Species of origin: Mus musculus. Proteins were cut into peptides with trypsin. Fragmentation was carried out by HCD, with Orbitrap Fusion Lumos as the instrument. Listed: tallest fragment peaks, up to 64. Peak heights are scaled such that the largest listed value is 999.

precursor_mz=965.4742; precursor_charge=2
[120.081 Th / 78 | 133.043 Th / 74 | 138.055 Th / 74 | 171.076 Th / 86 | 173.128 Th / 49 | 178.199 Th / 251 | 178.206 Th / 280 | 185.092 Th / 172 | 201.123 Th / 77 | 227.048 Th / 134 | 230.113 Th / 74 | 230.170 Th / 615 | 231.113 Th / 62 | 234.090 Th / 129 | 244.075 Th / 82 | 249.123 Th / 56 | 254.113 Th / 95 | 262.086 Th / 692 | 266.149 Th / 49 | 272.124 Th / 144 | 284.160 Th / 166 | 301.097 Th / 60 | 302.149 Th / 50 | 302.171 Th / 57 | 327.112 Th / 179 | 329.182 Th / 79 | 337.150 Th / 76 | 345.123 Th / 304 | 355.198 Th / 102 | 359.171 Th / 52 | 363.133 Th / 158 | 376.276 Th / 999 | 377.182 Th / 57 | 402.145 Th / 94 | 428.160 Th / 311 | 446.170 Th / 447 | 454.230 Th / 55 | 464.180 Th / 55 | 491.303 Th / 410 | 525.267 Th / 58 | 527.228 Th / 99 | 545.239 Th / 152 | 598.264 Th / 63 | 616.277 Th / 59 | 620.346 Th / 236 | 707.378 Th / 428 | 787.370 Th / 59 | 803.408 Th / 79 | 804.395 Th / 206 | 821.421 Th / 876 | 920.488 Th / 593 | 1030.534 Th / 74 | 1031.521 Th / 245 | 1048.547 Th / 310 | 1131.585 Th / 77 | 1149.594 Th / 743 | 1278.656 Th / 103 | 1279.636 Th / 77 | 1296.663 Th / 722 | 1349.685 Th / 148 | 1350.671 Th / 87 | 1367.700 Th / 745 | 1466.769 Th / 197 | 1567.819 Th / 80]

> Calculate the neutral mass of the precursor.
Applying (m/z − 1.00728) × 2 yields 1928.934 Da.

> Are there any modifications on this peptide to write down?
Yes, list carbamidomethylation on C2 and a TMT 6/10/11-plex tag on K15.

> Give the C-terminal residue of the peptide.
K, lysine.

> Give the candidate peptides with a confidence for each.
TC[+57.0215]TTVAFTQVNSEDK[+229.1629] - 99%

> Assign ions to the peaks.
  120.08 F immonium
  133.04 C(cam) immonium
  173.13 internal TV-CO
  201.12 internal TV
  230.11 internal TQ
  230.17 intact tag
  231.11 internal FT-H2O
  234.09 a2
  244.08 b2-H2O
  249.12 internal FT
  262.09 b2
  284.16 internal TTV-H2O
  302.17 internal TTV
  329.18 internal TQV
  345.12 b3-H2O
  359.17 internal FTQ-H2O
  363.13 b3
  376.28 y1
  377.18 internal FTQ
  446.17 b4-H2O
  464.18 b4
  491.30 y2
  545.24 b5-H2O
  616.28 b6-H2O
  620.35 y3
  707.38 y4
  803.41 y5-H2O
  804.40 y5-NH3
  821.42 y5
  920.49 y6
  1030.53 y7-H2O
  1031.52 y7-NH3
  1048.55 y7
  1131.59 y8-H2O
  1149.59 y8
  1278.66 y9-H2O
  1279.64 y9-NH3
  1296.66 y9
  1349.69 y10-H2O
  1350.67 y10-NH3
  1367.70 y10
  1466.77 y11
  1567.82 y12